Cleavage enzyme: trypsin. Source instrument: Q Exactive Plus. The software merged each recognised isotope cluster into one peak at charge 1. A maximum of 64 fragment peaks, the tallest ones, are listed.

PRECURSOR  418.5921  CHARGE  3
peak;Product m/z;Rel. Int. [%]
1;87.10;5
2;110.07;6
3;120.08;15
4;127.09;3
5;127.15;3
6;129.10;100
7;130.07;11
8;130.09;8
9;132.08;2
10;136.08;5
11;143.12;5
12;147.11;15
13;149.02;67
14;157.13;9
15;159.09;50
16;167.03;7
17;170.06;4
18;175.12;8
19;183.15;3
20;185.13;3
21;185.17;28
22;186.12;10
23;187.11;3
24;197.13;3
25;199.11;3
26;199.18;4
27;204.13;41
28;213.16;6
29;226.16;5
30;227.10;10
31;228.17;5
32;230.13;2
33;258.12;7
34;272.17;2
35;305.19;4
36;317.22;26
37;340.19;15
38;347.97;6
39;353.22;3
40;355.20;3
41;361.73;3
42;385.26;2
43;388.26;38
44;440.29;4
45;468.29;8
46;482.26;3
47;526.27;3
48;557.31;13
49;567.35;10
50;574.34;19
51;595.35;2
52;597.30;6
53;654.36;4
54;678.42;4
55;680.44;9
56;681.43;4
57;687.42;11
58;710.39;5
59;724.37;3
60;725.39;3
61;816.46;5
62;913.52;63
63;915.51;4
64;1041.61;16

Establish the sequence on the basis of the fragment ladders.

Precursor (3+) at m/z 418.5921: neutral mass 1252.754 Da.

y ladder, starting at 19.018 for water plus a proton, read from the C-terminus:
y1 147.11: +128.09 = K
y2 204.13: +57.02 = G
y3 317.22: +113.09 = L/I
y4 388.26: +71.04 = A
y5 574.34: +186.08 = W
y6 687.42: +113.08 = L/I
y7 816.46: +129.04 = E
y8 913.52: +97.06 = P
y9 1041.61: +128.09 = K
Step from the last y ion to MH+: 212.15 = tentatively L/I + V, order unknown

Starting from a proton (1.007), the b series reads from the N-terminus:
b2 213.16: +212.15 = tentatively L/I + V, order unknown
b 567.35: +354.19 = a gap (residues unknown)
b 680.44: +113.09 = L/I

Result: [212.15 Da]KPELWALGK, incomplete where a mass is shown. I and L are not distinguished.

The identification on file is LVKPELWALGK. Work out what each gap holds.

212.15 Da is LV, whose residues add up to 212.152.
Whole peptide: calculated 1252.754 Da, measured 1252.754.

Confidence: 99%
Assignments: y1-H2O = 129.10; y8 = 913.52; immonium W = 159.09; y2 = 204.13; y4 = 388.26; a2 = 185.17; y3 = 317.22; y5 = 574.34; y9 = 1041.61; internal PEL = 340.19; y1 = 147.11; y5-NH3 = 557.31; y6 = 687.42; internal PE = 227.10; b5 = 567.35; y2-H2O = 186.12; internal AL-CO = 157.13; b6 = 680.44; y1-NH3 = 130.09; internal KPEL = 468.29; internal WA = 258.12; internal PELWA = 597.30; b2 = 213.16; internal VK = 228.17; internal KP = 226.16; y7 = 816.46; internal PELWAL = 710.39; internal AL = 185.13; y2-NH3 = 187.11; internal KPE = 355.20; internal PE-CO = 199.11; internal PELW = 526.27; internal WA-CO = 230.13